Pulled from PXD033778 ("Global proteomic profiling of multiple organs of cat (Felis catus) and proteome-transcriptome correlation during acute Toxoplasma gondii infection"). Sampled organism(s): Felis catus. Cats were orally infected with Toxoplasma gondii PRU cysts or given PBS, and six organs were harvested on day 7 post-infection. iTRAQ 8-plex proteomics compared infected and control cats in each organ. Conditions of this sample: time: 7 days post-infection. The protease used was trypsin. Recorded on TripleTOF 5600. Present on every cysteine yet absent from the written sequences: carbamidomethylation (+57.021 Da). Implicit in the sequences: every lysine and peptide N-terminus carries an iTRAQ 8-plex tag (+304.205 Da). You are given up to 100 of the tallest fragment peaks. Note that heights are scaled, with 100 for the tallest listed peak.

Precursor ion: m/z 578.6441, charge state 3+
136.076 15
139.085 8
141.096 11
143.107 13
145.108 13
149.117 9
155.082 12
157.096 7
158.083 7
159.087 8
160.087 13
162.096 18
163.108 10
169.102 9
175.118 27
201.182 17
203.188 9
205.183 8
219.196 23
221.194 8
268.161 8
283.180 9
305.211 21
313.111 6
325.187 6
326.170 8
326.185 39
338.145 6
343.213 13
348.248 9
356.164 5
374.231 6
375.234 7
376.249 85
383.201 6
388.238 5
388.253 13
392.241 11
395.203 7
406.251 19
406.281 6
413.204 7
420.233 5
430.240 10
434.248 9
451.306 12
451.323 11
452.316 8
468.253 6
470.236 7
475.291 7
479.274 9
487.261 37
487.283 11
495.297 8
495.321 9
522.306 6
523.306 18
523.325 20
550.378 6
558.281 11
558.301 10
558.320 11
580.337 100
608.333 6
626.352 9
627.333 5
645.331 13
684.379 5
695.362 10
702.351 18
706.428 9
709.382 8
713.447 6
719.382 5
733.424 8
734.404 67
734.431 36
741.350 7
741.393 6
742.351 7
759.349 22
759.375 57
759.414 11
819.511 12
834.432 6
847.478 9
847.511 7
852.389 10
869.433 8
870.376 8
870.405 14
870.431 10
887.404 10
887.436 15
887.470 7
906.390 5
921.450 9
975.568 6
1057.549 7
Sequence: AFGPGLQGGSAGSPAR - very strong, 99%
Modifications: only the fixed ones; Mass error: -3.4 ppm; Backbone bonds with an ion: 14 of 15; From protein: Calponin-homology (CH) domain-containing protein (FLNA, A0ABI7VSR4); Location: 1072-1087; Taxon: Felis catus; Measured neutral mass: 1732.910 Da; Residues whose order the peaks leave open: P14-A15
Assignments: y1 at 175.118 | y3 at 343.213 | y4 at 430.240 | y5 at 487.261 | y6 at 558.301 | y7 at 645.331 | y8 at 702.351 | y9 at 759.375 | y10 at 887.436 | y12 at 1057.549 | b1 at 376.249 | b2 at 523.325 | b3 at 580.337 | b5 at 734.404 | b6 at 847.511 | b7 at 975.568 | y3-17 at 326.185 | y5-17 at 470.236 | y7-18 at 627.333 | y9-18 at 741.350 | y9-17 at 742.351 | y10-18 at 869.433 | y10-17 at 870.405 | a2 at 495.321 | internal GP at 155.082 | internal GPGL at 325.187 | cleaved tag at 305.211